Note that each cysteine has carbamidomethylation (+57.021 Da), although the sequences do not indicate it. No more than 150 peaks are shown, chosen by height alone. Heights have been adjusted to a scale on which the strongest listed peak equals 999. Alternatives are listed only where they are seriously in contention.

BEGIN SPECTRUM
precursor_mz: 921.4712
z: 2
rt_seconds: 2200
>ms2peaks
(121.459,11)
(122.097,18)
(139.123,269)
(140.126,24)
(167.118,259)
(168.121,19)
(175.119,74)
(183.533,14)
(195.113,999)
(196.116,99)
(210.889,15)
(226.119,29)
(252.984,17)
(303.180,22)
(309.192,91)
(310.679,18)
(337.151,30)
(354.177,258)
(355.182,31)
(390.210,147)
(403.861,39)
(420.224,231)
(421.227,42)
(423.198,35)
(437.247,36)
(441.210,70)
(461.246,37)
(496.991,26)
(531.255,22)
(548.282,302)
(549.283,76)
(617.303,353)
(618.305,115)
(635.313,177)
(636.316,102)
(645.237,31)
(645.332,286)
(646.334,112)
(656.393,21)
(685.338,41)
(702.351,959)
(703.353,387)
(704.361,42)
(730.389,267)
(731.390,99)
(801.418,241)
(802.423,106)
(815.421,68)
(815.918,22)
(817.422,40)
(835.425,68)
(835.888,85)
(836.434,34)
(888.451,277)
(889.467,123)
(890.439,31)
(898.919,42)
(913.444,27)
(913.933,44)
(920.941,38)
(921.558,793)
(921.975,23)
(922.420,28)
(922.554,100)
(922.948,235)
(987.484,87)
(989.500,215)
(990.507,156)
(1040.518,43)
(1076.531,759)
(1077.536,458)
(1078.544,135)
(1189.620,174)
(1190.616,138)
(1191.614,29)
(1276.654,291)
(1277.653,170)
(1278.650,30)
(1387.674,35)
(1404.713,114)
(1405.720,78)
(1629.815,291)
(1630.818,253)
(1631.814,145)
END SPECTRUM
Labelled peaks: 175.119 = y1, 195.113 = b2-H2O, 196.116 = b2-H2O M+1, 226.119 = internal PQ, 303.180 = y2, 354.177 = internal PQQ, 355.182 = internal PQQ M+1, 390.210 = y3, 420.224 = b4-H2O, 421.227 = b4-H2O M+1, 441.210 = internal PQQS, 461.246 = y4, 531.255 = y5-NH3, 548.282 = y5, 549.283 = y5 M+1, 635.313 = b6-H2O, 636.316 = b6-H2O M+1, 645.332 = y6, 646.334 = y6 M+1, 685.338 = y7-NH3, 702.351 = y7, 703.353 = y7 M+1, 704.361 = y7 M+2, 801.418 = y8, 802.423 = y8 M+1, 815.421 = y16^2, 815.918 = y16^2 M+1, 835.425 = b8-H2O, 836.434 = b8-H2O M+1, 888.451 = y9, 989.500 = y10, 990.507 = y10 M+1, 1076.531 = y11, 1077.536 = y11 M+1, 1078.544 = y11 M+2, 1189.620 = y12, 1190.616 = y12 M+1, 1191.614 = y12 M+2, 1276.654 = y13, 1277.653 = y13 M+1, 1278.650 = y13 M+2, 1387.674 = y14-NH3, 1404.713 = y14, 1405.720 = y14 M+1, 1629.815 = y16, 1630.818 = y16 M+1, 1631.814 = y16 M+2
Best match: (+42.01)-IGPQQSISTSVGPSASQR [confident, 99%]
PTMs: acetylation on the N-terminus | Theoretical neutral mass: 1840.9279 Da | Error: -0.0 ppm | Matched intensity: 71% | Backbone bonds with an ion: 15 of 17 | Precursor neutral mass: 1840.928 Da

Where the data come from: Sample organism: Homo sapiens. Proteolysis was carried out with trypsin. Fragmentation = HCD.